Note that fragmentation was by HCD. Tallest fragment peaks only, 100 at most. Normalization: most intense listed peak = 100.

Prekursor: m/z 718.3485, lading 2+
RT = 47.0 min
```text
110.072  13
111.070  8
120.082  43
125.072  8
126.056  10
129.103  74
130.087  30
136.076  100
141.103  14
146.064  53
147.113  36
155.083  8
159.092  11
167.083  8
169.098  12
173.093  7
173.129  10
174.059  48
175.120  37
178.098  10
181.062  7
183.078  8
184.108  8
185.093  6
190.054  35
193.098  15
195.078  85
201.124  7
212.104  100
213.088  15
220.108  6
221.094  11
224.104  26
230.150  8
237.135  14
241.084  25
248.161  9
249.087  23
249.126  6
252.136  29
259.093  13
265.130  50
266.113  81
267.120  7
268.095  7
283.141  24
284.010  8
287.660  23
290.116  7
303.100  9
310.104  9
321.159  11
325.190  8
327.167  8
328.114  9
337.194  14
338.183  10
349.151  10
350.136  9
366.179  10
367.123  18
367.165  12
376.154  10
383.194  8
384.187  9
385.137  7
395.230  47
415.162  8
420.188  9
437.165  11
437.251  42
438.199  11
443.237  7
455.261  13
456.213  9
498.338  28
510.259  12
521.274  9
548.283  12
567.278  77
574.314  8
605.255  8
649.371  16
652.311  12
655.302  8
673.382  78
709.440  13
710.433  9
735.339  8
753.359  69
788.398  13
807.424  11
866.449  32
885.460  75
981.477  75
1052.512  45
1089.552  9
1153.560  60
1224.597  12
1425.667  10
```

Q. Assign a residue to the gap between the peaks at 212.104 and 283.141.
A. The gap equals 71.037 and corresponds to alanine (A), which has a residue mass of 71.037.

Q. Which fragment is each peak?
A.
  212.104 b2
  195.078 b2-NH3
  266.113 b3-NH3
  567.278 y5
  981.477 y8
  129.103 y1-H2O
  753.359 y6
  1153.560 y10
  265.130 b3-H2O
  395.230 y3
  1052.512 y9
  120.082 Imm-F
  147.113 y1
  866.449 y7
  130.087 y1-NH3
  283.141 b3
  141.103 internal PA-CO
  169.098 internal PA
  510.259 y4
  652.311 y12-H2O++
  367.165 b4-NH3
  1224.597 y11
  438.199 b5-NH3
  159.092 Imm-W
  366.179 b4-H2O
  456.213 internal PATAD
  248.161 y2
  384.187 b4
  735.339 y6-H2O
  230.150 y2-H2O
  155.083 internal AT-H2O
  184.108 a2
  173.093 internal AT
  249.126 internal FT

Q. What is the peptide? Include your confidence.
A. NPATADIWGDFTK 99%

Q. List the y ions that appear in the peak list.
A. y1, y2, y3, y4, y5, y6, y7, y8, y9, y10 and y11.

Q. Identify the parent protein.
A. Adaptin ear-binding coat-associated protein 2 (NECAP2, Q9NVZ3), residues 233 to 245.

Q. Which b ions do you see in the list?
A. b2, b3 and b4.